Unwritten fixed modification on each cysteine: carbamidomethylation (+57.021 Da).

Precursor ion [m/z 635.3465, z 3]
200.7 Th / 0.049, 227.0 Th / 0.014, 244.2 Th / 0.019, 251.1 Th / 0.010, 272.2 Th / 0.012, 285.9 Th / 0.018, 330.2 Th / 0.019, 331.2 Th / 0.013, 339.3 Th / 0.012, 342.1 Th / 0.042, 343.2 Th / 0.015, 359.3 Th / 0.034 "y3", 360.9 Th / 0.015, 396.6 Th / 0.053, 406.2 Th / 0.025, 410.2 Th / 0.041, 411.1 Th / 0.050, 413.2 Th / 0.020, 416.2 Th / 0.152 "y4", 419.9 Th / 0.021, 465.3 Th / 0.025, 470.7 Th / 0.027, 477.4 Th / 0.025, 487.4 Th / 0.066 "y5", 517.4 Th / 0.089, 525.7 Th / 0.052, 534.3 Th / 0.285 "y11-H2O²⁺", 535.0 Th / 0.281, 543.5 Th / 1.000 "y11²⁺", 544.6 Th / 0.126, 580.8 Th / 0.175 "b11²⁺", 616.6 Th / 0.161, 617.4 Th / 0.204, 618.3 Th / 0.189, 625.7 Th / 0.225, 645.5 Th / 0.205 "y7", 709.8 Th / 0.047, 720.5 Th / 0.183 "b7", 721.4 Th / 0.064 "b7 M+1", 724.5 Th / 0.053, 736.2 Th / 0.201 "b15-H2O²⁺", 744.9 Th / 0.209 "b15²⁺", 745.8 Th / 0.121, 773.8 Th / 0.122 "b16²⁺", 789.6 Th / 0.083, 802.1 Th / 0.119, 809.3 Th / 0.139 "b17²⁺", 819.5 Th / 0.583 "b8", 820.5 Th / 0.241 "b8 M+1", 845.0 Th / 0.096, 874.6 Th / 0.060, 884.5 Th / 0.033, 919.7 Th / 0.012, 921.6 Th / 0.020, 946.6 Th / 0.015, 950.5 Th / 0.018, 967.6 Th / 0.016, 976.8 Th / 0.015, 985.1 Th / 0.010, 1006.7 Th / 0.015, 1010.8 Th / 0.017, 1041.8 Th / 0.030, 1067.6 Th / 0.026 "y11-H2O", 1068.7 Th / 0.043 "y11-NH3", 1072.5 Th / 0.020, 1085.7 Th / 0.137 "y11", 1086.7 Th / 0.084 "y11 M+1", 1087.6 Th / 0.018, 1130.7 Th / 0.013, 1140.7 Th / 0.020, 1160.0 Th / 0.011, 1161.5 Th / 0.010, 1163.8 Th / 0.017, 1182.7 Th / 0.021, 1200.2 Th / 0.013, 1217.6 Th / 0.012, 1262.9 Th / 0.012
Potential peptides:
  LHVEVAAVPEDVGTAGALR	99%
Mods: none
Chemical formula: C83H138N24O27
Mass error: +0.7 ppm
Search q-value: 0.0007
Order not fixed by the main ion series: L1-A7, P9-D11, G13-T14, L18-R19

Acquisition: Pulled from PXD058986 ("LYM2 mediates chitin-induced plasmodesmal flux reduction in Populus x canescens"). Origin (species): Populus tremula x Populus alba. Recorded for this sample: strain: INRA 717-1B4; material: leaf; extract: chitin bead affinity pull-down, SDS-PAGE gel slice in-gel tryptic digest. Digested with trypsin. Instrument for these spectra: LTQ Orbitrap Velos. Fragment tolerance: 0.5 m/z.